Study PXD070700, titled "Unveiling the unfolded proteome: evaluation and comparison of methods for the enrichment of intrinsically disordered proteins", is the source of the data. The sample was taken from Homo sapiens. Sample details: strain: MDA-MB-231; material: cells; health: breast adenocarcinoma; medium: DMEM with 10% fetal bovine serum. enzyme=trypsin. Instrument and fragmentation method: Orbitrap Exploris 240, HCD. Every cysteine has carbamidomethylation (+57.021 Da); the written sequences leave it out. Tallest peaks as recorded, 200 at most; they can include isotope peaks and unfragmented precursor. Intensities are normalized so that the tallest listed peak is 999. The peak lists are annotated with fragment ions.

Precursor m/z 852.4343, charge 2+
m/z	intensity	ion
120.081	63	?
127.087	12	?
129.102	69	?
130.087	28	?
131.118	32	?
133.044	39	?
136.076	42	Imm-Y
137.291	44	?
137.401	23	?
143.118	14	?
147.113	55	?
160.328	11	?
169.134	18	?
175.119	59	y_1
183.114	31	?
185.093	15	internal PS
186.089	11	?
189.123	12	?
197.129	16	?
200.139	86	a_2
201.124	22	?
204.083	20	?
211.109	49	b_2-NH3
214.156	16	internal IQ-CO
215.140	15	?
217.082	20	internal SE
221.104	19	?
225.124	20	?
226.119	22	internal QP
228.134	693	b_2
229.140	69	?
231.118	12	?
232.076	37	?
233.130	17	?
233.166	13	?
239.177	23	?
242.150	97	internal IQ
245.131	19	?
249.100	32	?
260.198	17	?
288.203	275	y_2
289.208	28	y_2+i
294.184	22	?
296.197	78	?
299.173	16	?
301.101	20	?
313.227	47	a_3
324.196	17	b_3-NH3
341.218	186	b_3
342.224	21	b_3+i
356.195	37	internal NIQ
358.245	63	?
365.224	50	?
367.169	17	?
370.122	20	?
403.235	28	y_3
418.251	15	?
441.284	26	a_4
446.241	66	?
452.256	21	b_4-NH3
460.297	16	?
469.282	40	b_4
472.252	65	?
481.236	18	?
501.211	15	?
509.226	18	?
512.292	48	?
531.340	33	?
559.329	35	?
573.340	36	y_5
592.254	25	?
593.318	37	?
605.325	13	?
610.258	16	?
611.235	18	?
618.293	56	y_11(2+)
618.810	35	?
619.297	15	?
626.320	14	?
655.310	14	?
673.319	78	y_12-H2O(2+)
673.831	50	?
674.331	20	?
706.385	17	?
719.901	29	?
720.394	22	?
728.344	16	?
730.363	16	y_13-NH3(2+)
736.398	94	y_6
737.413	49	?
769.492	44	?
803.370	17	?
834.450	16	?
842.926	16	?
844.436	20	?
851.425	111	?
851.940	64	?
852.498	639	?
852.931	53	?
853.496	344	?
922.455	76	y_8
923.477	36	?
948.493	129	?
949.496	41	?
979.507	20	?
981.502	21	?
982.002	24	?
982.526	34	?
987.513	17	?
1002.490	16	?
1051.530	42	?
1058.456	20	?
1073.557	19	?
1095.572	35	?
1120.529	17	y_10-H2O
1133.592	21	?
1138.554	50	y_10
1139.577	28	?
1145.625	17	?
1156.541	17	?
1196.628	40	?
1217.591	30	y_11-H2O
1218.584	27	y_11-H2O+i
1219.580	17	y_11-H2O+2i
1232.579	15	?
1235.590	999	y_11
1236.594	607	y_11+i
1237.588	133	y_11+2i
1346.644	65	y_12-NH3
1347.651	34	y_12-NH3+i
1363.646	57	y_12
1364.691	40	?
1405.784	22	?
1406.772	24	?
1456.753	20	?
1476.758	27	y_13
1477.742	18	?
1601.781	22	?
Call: LNIQPSEADYAVDIR
Certainty: 0.99
Mods: none
Molecular formula: C74H118N20O26
Calculated mass: 1702.8526 Da
Bonds covered: 10 of 14
From protein: UDP-glucose:glycoprotein glucosyltransferase 1 (UGGT1, Q9NYU2)
Species: Homo sapiens
Measured neutral mass: 1702.854 Da
Order not shown by the fragments: L1-N2, S6-E7, A8-D9, A11-V12